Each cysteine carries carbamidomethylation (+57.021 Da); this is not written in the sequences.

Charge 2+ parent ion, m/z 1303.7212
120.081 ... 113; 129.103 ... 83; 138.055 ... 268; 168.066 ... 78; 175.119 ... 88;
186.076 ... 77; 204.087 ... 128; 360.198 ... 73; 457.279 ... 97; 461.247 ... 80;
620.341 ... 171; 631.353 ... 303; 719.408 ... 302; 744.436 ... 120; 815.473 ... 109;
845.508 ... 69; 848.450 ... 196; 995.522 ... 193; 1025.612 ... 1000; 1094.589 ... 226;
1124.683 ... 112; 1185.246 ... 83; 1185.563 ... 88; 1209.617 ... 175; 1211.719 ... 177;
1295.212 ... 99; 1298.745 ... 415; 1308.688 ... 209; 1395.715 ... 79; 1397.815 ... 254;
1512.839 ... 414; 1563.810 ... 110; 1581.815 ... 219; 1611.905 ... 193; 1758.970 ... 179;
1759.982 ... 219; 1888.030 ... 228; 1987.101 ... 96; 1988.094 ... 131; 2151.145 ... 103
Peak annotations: 120.081 (Imm-F), 175.119 (y_1), 360.198 (y_3), 457.279 (b_5), 461.247 (y_4), 620.341 (b_6), 631.353 (y_6), 719.408 (b_7), 744.436 (y_7), 815.473 (y_8), 848.450 (b_8), 995.522 (b_9), 1025.612 (y_10), 1094.589 (b_10), 1124.683 (y_11), 1209.617 (b_11), 1211.719 (y_12), 1295.212 (prec-NH3^2), 1298.745 (y_13), 1308.688 (b_12), 1395.715 (b_13), 1397.815 (y_14), 1512.839 (y_15), 1563.810 (b_15-H2O), 1581.815 (b_15), 1611.905 (y_16), 1758.970 (y_17), 1759.982 (y_17 isotope), 1888.030 (y_18), 1987.101 (y_19), 1988.094 (y_19 isotope)
Sequence: SKGIAYVEFVDVSSVPLAIGLTGQR (99%)
Mods: none
Elemental formula: C118H192N30O36
Calculated mass: 2605.4116 Da
Mass error: +6.2 ppm
Share of listed intensity explained: 87%
Cleavages seen: 17 of 24
Species: Homo sapiens
Measured neutral mass: 2605.428 Da

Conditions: The sample comes from Homo sapiens. Sample conditions: extract: whole proteome; method: triplex SILAC (light/medium/heavy), basic reversed-phase fractionation, Q Exactive; silac mix: light DMSO, medium lenalidomide 1 uM, heavy lenalidomide 10 uM; fraction: 05. Cleavage enzyme: trypsin. The method of fragmentation was HCD.